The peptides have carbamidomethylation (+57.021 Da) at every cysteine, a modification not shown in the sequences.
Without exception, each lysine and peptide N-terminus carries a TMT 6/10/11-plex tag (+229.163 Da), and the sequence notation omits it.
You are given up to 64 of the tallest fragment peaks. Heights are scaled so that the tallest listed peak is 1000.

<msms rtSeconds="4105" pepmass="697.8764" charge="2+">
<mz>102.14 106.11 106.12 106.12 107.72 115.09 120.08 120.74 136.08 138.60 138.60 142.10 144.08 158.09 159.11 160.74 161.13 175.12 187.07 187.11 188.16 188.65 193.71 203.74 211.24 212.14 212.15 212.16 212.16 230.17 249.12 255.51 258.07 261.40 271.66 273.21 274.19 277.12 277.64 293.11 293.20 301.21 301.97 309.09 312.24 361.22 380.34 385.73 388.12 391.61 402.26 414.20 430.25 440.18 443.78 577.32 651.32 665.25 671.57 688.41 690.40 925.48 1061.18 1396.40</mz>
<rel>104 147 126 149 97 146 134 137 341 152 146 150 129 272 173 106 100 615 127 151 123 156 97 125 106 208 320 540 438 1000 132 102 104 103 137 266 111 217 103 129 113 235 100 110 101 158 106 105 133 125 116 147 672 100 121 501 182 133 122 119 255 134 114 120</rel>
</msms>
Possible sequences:
  AEFIASGESVR (99%)
Modified residues: only the fixed ones
Molecular formula: C58[13C]4H100N15[15N]O20
Theoretical neutral mass: 1393.7404 Da
Precursor mass error: -1.6 ppm
Matched intensity: 36%
Cleavages seen: 7 of 10
Protein: CWF19-like protein 2 homolog (CG9213, Q9VXT5)
Protein's organism: Drosophila melanogaster
Residues the ladder does not order: A5-E8
Fragment assignments:
mz,ion
120.08,imm F
158.09,y1-NH3
175.12,y1
230.17,cleaved tag
273.21,a1
274.19,y2
301.21,b1
361.22,y3
402.26,a2
430.25,b2
577.32,b3
690.40,b4

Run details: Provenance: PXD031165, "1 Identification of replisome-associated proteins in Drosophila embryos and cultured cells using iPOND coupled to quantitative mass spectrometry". organism=Drosophila melanogaster. Recorded for this sample: material: whole embryos; time: 3-5 h after egg laying (post-MZT); extract: iPOND streptavidin pull-down of EdU-labelled nascent chromatin; multiplexed conditions: EdU pulse and thymidine chase replicates. Peptides were generated by digestion with trypsin. Fragmentation = HCD.